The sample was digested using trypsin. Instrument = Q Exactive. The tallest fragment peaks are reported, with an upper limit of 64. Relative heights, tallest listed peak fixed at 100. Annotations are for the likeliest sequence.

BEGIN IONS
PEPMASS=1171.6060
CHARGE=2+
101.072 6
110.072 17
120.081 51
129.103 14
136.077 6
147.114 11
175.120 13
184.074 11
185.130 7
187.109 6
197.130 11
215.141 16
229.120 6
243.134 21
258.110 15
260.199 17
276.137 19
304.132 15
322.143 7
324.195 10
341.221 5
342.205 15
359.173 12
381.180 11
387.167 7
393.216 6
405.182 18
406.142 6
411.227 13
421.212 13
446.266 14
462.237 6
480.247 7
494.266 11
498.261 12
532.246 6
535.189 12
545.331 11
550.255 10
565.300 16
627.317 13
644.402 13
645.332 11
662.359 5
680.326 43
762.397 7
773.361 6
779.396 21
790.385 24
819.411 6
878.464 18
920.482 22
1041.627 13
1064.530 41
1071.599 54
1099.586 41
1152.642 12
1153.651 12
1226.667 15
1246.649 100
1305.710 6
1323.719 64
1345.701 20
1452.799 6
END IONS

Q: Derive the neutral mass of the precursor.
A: 2341.197 Da; that is (m/z − 1.00728) times 2.

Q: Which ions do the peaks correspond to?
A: 120.081: imm F; 129.103: y(1)-H2O; 147.114: y(1); 215.141: a(2); 243.134: b(2); 258.110: int. EGA; 260.199: y(2); 304.132: int. SSF-H2O; 322.143: int. SSF; 324.195: b(3)-H2O; 342.205: b(3); 381.180: int. PPGE; 411.227: b(4)-H2O; 421.212: int. VSSF; 446.266: y(4); 494.266: int. PPGEL; 498.261: b(5)-H2O; 545.331: y(5); 565.300: y(11)++; 644.402: y(6); 645.332: b(6)-H2O; 662.359: y(13)++; 762.397: b(7); 1226.667: y(12); 1305.710: y(13)-H2O; 1323.719: y(13)

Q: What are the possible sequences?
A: EIVSSFVEGAPPGELADVVADIK (99%)

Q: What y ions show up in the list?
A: y1, y2, y4, y5, y6, y11, y12 and y13.

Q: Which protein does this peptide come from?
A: F-actin-capping protein subunit alpha (fac-1, Q9P5K9), residues 6 to 28.

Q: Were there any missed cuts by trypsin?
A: No site was missed.

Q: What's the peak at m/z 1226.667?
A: For m/z 1226.667, the assignment is y(12): the last 12 residues (PGELADVVADIK), charge 1+.